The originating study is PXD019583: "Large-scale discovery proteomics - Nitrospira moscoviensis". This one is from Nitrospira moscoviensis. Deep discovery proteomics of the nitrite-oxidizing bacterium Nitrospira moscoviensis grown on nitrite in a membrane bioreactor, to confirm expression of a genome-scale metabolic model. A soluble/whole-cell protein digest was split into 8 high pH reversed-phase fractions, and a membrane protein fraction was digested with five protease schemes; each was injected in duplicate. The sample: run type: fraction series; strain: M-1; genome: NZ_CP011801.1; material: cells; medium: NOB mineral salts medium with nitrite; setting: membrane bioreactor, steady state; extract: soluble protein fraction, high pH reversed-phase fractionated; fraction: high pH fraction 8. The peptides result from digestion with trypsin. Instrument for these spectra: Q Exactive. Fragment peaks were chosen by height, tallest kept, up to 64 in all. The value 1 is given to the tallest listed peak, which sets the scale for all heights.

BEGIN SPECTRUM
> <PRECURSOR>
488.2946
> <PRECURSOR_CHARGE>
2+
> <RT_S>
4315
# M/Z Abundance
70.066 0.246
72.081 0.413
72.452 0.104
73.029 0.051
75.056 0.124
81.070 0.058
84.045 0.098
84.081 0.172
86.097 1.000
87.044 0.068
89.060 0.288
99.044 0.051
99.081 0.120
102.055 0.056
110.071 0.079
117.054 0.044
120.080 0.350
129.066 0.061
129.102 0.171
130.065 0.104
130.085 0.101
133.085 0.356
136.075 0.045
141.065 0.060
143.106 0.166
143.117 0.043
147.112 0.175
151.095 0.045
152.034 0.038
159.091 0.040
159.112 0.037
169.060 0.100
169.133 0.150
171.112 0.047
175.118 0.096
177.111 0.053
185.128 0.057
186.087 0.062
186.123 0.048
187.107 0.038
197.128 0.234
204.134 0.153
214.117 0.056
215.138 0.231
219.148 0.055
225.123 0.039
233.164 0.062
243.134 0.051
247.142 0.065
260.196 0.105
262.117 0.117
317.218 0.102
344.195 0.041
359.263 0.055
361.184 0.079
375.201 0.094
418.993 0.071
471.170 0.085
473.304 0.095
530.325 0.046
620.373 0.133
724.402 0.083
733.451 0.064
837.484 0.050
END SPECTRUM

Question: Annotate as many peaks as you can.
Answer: y1 at 147.112; y2 at 260.196; y3 at 359.263; y4 at 473.304; y5 at 620.373; y6 at 733.451; b2 at 243.134; y1-H2O at 129.102; y1-NH3 at 130.085; b2-H2O at 225.123; a1 at 102.055; a2 at 215.138; int. FNV at 361.184; int. LFN at 375.201; V immonium at 72.081; E-H2O immonium at 84.045; K-NH3 immonium at 84.081; L/I immonium at 86.097; F immonium at 120.080

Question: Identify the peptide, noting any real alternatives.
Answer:
- ELLFNVLK (99%)

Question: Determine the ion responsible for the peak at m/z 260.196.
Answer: The ion y2 gives the peak at m/z 260.196; it corresponds to the last 2 residues (LK), charge 1+.